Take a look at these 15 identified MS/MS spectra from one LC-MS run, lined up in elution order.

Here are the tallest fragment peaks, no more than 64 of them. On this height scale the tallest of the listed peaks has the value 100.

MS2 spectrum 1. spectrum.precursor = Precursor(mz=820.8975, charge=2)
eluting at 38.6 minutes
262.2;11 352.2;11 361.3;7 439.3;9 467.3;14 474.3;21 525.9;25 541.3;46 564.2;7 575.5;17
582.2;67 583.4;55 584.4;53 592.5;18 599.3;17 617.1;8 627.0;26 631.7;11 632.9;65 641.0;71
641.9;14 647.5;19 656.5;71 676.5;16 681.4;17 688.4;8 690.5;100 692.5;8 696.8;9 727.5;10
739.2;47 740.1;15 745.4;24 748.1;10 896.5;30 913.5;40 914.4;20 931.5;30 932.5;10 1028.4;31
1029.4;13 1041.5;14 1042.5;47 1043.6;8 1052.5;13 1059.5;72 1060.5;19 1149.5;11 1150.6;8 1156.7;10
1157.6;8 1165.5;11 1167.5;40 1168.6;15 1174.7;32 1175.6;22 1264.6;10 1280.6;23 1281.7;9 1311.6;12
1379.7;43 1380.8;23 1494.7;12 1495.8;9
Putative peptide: TEVHDQGERDLVDK
ID confidence: confident, 99%
Peak labels: y2 262.2, y3 361.3, y4 474.3, y6 745.4, y8 931.5, y9 1059.5, y10 1174.7, y11 1311.6, y11(2+) 656.5, b4 467.3, b5 582.2, b8 896.5, b9 1052.5, b10 1167.5, b11 1280.6, b11(2+) 641.0, b12 1379.7, b12(2+) 690.5, b13 1494.7, b13(2+) 748.1, y6-18 727.5, y9-17 1042.5, y10-18 1156.7, y11-18(2+) 647.5, b5-18 564.2, b6-18 692.5, b10-18 1149.5, a4 439.3, y8 iso1 932.5, y9-17 iso1 1043.6, y9 iso1 1060.5, b10 iso1 1168.6, y10 iso1 1175.6, b11 iso1 1281.7, b12 iso1 1380.8, b13 iso1 1495.8

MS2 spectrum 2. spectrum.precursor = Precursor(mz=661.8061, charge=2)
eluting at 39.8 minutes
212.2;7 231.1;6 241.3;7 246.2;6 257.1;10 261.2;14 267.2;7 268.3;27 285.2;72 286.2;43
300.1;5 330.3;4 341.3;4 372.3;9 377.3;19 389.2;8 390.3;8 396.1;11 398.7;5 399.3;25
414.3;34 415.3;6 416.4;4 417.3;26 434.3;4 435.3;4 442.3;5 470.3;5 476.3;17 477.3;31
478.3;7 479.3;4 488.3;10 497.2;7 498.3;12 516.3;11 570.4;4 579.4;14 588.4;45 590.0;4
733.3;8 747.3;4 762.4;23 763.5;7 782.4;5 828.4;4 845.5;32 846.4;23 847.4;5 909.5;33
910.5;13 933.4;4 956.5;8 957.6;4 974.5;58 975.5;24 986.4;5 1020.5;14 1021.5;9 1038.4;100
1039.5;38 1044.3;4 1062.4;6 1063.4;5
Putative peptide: FHEM[Oxidation]TALSEGGK
ID confidence: confident, 99%
Peak labels: y3 261.2, y4 390.3, y5 477.3, y8 762.4, y9 909.5, y10 1038.4, y11(2+) 588.4, b2 285.2, b3 414.3, b6 733.3, b7 846.4, b8 933.4, b9 1062.4, y4-18 372.3, y10-18 1020.5, y11-18(2+) 579.4, b2-18 267.2, b3-18 396.1, b7-18 828.4, a2 257.1, b3 iso1 415.3, y5 iso1 478.3, y8 iso1 763.5, b7 iso1 847.4, y9 iso1 910.5, y10 iso1 1039.5, b9 iso1 1063.4

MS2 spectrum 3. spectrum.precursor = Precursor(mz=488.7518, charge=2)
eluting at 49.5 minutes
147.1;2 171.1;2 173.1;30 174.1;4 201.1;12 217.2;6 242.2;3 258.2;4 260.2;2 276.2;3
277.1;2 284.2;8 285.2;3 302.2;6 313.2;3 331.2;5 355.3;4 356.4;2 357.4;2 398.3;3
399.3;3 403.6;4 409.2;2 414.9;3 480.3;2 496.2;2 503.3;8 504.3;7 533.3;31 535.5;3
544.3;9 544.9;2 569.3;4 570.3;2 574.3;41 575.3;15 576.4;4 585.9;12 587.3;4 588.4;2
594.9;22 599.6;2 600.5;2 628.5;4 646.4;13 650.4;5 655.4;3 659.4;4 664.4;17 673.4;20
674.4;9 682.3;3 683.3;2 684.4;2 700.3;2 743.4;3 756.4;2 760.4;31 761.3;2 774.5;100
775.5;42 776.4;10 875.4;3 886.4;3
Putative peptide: TDNLSGIEK
ID confidence: confident, 99%
Peak labels: y1 147.1, y2 276.2, y5 533.3, y6 646.4, y7 760.4, y8 875.4, b2 217.2, b3 331.2, y7-17 743.4, b3-18 313.2, a7 673.4, y7 iso1 761.3

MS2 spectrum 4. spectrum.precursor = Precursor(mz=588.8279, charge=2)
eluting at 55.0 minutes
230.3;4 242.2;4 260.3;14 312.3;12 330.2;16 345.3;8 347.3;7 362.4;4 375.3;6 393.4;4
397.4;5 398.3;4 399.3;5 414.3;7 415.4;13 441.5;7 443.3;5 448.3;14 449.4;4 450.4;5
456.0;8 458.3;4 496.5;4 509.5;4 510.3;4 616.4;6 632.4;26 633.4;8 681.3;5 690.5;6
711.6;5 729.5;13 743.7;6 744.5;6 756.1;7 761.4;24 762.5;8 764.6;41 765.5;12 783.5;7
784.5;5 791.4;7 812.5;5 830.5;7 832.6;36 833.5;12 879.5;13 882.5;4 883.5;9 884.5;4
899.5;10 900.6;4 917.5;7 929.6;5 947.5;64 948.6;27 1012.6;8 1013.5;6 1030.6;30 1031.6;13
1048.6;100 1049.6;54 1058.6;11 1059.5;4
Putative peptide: KTDAEALTSLK
ID confidence: confident, 99%
Peak labels: y2 260.3, y3 347.3, y4 448.3, y6 632.4, y7 761.4, y8 832.6, y9 947.5, y10 1048.6, b2 230.3, b3 345.3, b6 616.4, b7 729.5, b8 830.5, b9 917.5, b10 1030.6, y2-18 242.2, y3-17 330.2, y7-17 744.5, b4-17 399.3, b8-18 812.5, b9-18 899.5, b10-18 1012.6, y4 iso1 449.4, y6 iso1 633.4, y7 iso1 762.5, y8 iso1 833.5, y9 iso1 948.6, y10 iso1 1049.6

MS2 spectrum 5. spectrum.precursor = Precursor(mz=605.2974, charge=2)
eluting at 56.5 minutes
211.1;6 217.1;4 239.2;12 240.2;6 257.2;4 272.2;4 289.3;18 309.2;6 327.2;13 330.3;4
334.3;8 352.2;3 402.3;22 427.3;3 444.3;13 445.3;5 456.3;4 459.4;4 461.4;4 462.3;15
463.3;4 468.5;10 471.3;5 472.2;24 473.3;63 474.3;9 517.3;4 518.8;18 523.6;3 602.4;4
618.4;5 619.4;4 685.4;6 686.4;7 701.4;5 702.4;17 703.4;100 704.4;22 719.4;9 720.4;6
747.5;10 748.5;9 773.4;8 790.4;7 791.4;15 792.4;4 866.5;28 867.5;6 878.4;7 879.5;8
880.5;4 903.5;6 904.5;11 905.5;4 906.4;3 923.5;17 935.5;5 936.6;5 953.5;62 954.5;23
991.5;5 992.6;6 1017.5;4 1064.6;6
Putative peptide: QQSYTEALNR
ID confidence: confident, 99%
Peak labels: y2 289.3, y3 402.3, y4 473.3, y5 602.4, y6 703.4, y6(2+) 352.2, y7 866.5, y8 953.5, b2 257.2, y2-17 272.2, y4-17 456.3, y6-18 685.4, y6-17 686.4, y8-18 935.5, y8-18(2+) 468.5, y9-17 1064.6, b2-18 239.2, b3-17 327.2, b6-18 719.4, b7-18 790.4, b7-17 791.4, b8-18 903.5, b8-17 904.5, b9-18 1017.5, y4 iso1 474.3, y6 iso1 704.4, b7-17 iso1 792.4, y7 iso1 867.5, b8-17 iso1 905.5, y8 iso1 954.5

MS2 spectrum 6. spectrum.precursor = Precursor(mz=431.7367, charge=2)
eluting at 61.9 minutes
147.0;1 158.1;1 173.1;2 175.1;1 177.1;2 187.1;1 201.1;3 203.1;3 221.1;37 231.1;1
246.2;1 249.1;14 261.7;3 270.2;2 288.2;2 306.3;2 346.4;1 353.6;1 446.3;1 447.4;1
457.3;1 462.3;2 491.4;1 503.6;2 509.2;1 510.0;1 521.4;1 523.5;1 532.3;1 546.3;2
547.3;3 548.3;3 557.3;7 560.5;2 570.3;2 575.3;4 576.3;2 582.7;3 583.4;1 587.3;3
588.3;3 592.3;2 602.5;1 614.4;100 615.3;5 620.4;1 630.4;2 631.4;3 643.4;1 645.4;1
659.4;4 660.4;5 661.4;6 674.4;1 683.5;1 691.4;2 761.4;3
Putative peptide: TFGPEIAK
ID confidence: confident, 99%
Peak labels: y5 557.3, y6 614.4, y7 761.4, b2 249.1, b3 306.3, y2-17 201.1, a2 221.1, y6 iso1 615.3

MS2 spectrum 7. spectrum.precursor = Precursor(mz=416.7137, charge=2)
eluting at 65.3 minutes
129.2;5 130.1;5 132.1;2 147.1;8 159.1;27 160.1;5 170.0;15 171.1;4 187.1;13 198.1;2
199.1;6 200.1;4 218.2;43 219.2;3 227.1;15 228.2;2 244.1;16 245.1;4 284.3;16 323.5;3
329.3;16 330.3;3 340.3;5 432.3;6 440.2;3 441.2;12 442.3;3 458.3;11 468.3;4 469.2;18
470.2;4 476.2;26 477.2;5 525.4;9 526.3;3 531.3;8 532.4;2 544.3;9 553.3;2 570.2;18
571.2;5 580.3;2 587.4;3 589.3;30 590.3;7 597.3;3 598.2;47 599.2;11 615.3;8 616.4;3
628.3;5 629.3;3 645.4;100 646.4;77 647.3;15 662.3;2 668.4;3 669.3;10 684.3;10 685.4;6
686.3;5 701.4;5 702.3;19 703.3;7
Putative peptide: WGIEEAK
ID confidence: confident, 98%
Peak labels: y1 147.1, y2 218.2, y4 476.2, y5 589.3, y6 646.4, b2 244.1, b5 615.3, b6 686.3, y1-18 129.2, y1-17 130.1, y6-18 628.3, b4-18 468.3, b5-18 597.3, b6-18 668.4, a3 or y3-18 329.3, y4-18 or a4 458.3, y4 iso1 477.2, y5 iso1 590.3, b5 iso1 616.4, y6 iso1 647.3

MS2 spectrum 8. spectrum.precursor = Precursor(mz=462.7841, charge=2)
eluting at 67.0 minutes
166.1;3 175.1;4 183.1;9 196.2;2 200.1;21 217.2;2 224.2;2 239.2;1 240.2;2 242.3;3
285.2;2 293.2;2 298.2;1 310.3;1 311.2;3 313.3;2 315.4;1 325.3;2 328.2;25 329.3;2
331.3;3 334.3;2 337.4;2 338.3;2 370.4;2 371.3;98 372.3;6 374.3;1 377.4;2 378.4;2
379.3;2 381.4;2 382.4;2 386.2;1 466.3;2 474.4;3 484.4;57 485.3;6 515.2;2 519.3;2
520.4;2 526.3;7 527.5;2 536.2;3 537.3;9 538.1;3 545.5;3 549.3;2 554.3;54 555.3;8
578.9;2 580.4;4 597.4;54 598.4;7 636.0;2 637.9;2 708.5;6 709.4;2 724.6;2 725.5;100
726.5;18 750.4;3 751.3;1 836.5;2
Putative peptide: AQQLLPVR
ID confidence: confident, 99%
Peak labels: y1 175.1, y3 371.3, y4 484.4, y5 597.4, y6 725.5, b2 200.1, b3 328.2, b5 554.3, b7 750.4, y5-17 580.4, y6-17 708.5, y7-17 836.5, b2-17 183.1, b3-17 311.2, b5-17 537.3, a5 526.3, y3 iso1 372.3, y4 iso1 485.3, b5-17 iso1 538.1, b5 iso1 555.3, y5 iso1 598.4, y6-17 iso1 709.4, y6 iso1 726.5, b7 iso1 751.3

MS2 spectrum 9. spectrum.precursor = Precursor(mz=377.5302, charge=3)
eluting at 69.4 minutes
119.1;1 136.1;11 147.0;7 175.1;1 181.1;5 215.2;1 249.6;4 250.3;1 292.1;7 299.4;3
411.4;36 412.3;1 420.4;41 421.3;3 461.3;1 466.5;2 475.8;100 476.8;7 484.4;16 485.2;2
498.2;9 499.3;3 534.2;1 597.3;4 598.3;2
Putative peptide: YQEIVHWR
ID confidence: confident, 99%
Peak labels: y1 175.1, y2(2+) 181.1, y3 498.2, y3(2+) 249.6, y4 597.3, y4(2+) 299.4, y6(2+) 420.4, y7(2+) 484.4, b2 292.1, y6-18(2+) 411.4, imm. Y 136.1, y3 iso1 499.3, y4 iso1 598.3

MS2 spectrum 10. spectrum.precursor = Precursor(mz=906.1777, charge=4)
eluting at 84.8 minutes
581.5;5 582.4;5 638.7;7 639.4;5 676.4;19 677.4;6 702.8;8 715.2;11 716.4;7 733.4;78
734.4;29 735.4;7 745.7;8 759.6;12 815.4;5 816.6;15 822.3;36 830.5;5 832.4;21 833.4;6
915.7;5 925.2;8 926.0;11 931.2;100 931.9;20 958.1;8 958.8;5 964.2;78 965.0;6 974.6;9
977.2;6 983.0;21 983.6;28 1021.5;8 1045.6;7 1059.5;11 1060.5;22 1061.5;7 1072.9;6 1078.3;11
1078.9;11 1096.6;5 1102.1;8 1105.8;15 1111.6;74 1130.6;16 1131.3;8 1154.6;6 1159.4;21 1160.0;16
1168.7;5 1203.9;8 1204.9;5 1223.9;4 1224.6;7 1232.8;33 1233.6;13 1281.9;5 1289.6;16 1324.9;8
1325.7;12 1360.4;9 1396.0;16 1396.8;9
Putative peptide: NYHTSGTNNAPPNSADDNHGTAVAGLAAAVGDNGVGSK
ID confidence: fairly confident, 90%
Peak labels: y7 676.4, y8 733.4, y9 832.4, y11 974.6, y12 1045.6, y28(2+) 1281.9, b10 1060.5, b23(2+) 1168.7, b25(2+) 1232.8, b25(3+) 822.3, b27(2+) 1324.9, b28(2+) 1360.4, b29(2+) 1396.0, b29(3+) 931.2, b30(3+) 964.2, b33(3+) 1059.5, b34(3+) 1078.3, b35(3+) 1111.6, b36(3+) 1130.6, y9-17 815.4, b37(3+) or b23-18(2+) 1159.4, y7 iso1 677.4, y8 iso1 734.4, y9 iso1 833.4, b10 iso1 1061.5

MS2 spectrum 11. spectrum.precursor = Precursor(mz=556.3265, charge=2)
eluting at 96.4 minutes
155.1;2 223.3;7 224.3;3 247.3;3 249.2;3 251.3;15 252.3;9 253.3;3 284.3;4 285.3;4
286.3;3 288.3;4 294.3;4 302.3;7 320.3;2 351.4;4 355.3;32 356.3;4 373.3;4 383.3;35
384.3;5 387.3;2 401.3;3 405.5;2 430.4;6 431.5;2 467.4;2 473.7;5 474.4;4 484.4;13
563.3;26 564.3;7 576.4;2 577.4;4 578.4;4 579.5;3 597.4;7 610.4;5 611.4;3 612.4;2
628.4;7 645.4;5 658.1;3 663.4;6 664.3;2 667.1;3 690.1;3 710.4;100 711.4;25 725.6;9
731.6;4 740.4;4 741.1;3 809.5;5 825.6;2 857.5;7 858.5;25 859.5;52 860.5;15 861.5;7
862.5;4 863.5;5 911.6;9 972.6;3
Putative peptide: SLGEQIPLVR
ID confidence: fairly confident, 90%
Peak labels: y4 484.4, y5 597.4, y6 725.6, y8 911.6, b6 628.4, y4-17 467.4, b6-18 610.4

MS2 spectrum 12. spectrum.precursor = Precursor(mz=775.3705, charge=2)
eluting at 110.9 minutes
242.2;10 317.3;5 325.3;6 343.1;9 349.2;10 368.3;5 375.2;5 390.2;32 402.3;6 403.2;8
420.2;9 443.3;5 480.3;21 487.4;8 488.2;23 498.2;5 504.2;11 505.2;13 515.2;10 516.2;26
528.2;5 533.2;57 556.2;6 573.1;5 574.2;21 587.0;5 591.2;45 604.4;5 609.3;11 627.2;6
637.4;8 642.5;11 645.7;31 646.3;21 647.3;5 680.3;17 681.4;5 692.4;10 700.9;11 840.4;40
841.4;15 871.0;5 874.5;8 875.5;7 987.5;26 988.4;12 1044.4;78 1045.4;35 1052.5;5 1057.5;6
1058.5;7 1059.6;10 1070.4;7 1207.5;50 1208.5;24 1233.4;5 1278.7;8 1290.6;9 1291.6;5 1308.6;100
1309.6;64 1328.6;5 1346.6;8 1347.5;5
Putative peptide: IQTYGFC[Carbamidomethyl]AEYLGK
ID confidence: confident, 99%
Peak labels: y3 317.3, y4 480.3, y5 609.3, y6 680.3, y7 840.4, y8 987.5, y9 1044.4, y10 1207.5, y10(2+) 604.4, y11 1308.6, b2 242.2, b3 343.1, b9 1070.4, b10 1233.4, b11 1346.6, y11-18 1290.6, b3-18 325.3, b4-18 488.2, b6-18 692.4, b9-18 1052.5, b11-18 1328.6, y6 iso1 681.4, y7 iso1 841.4, y8 iso1 988.4, y9 iso1 1045.4, y10 iso1 1208.5, y11 iso1 1309.6, b11 iso1 1347.5

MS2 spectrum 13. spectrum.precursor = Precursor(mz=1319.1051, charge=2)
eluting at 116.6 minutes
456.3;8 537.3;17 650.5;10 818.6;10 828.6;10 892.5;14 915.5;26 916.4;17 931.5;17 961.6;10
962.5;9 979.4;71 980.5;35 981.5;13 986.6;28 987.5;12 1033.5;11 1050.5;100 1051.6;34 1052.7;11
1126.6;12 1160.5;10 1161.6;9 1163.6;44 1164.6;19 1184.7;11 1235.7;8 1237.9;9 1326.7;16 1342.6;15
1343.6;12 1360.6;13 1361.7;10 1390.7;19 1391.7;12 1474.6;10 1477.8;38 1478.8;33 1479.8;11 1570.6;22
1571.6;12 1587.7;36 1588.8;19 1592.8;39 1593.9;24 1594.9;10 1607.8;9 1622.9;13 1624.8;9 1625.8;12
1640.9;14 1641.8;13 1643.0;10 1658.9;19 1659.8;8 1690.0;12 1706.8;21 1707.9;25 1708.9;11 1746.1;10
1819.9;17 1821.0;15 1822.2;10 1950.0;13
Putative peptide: NAEASTDELNDSLNLASNQLDQM[Oxidation]K
ID confidence: confident, 99%
Peak labels: y4 537.3, y5 650.5, y7 892.5, y8 979.4, y9 1050.5, y10 1163.6, y12 1390.7, y13 1477.8, y14 1592.8, y15 1706.8, y16 1819.9, y20(2+) 1126.6, b9 931.5, b11 1160.5, b13 1360.6, b14 1474.6, b15 1587.7, b16 1658.9, y9-17 1033.5, b5-17 456.3, b13-18 1342.6, b15-17 1570.6, y8 iso1 980.5, y9 iso1 1051.6, b11 iso1 1161.6, y10 iso1 1164.6, b13 iso1 1361.7, y12 iso1 1391.7, y13 iso1 1478.8, b15-17 iso1 1571.6, b15 iso1 1588.8, y14 iso1 1593.9, b16 iso1 1659.8, y15 iso1 1707.9, y16 iso1 1821.0

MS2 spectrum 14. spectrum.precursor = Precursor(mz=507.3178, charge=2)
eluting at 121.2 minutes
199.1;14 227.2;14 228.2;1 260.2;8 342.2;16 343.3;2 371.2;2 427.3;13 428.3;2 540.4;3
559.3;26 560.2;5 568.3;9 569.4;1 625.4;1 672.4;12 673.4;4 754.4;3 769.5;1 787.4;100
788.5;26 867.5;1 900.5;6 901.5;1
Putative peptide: LLDIIGELK
ID confidence: confident, 99%
Peak labels: y2 260.2, y5 559.3, y6 672.4, y7 787.4, y8 900.5, b2 227.2, b3 342.2, b5 568.3, b6 625.4, b7 754.4, b8 867.5, y3-18 371.2, y7-18 769.5, a2 199.1, a4 427.3, a5 540.4, y5 iso1 560.2, b5 iso1 569.4, y6 iso1 673.4, y7 iso1 788.5, y8 iso1 901.5

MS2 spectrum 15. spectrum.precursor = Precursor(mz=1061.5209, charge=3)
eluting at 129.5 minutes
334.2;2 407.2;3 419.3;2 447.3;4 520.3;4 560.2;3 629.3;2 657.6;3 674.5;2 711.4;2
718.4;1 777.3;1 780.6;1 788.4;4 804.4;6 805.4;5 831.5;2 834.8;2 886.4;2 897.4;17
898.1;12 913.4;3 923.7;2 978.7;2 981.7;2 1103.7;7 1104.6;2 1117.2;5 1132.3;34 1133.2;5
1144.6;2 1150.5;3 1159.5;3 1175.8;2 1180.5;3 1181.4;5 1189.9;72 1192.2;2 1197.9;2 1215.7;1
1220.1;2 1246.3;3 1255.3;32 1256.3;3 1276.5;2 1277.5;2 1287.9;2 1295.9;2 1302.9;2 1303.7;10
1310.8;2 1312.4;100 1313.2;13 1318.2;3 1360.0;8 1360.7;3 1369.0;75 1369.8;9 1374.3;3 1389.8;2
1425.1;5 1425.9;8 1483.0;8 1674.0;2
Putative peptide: AFDIINMDGTVVIGEGERDEAPMLYIGEK
ID confidence: confident, 99%
Peak labels: y10 1150.5, y14(2+) 804.4, y16(2+) 897.4, y20(2+) 1103.7, y21(2+) 1132.3, y22(2+) 1189.9, y23(2+) 1255.3, y24(2+) 1312.4, y25(2+) 1369.0, y26(2+) 1425.1, y27(2+) 1483.0, b3 334.2, b4 447.3, b5 560.2, b6 674.5, b12 1276.5, b21(2+) 1117.2, b26(2+) 1425.9, y23-18(2+) 1246.3, b11-18 1159.5, b12 iso1 1277.5

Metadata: Conditions of this sample: organism: Bdellovibrio bacteriovorus; material: cells; extract: sucrose gradient top fraction (soluble cytosolic proteins); method: LTQ Orbitrap Velos, CID, 120 min stepped gradient. The peptides result from digestion with trypsin. Precursor fragmentation: CID. Fragment m/z values are accurate only to about 0.5.